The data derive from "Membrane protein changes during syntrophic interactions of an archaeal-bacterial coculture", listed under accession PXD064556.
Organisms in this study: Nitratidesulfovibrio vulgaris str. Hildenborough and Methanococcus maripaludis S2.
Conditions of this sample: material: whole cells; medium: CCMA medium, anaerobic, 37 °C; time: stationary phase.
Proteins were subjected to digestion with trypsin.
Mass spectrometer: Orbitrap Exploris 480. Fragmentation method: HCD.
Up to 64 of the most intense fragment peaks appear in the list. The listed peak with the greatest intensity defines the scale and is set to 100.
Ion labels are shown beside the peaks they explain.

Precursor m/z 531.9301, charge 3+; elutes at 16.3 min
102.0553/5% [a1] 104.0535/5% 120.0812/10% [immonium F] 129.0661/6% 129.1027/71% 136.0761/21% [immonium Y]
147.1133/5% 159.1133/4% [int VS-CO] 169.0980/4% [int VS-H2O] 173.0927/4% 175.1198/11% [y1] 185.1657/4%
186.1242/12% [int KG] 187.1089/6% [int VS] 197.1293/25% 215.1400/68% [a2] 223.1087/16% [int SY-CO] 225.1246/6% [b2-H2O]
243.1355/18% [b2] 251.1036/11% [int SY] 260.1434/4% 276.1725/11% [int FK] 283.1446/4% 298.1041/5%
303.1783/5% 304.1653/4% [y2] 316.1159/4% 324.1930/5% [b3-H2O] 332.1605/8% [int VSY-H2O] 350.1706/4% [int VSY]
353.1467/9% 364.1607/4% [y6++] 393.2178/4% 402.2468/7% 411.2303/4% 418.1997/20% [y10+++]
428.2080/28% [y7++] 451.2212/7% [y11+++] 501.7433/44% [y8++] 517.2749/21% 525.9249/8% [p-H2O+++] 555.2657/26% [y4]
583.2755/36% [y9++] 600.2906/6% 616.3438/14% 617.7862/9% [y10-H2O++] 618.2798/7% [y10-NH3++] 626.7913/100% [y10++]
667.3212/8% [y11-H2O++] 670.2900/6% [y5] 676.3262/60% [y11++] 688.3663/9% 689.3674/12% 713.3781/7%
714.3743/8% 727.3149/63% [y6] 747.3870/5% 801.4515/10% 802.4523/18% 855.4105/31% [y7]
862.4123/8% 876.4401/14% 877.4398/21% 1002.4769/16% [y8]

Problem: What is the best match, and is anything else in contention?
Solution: EIVSYFKGDHNER
Match confidence: very strong, 99%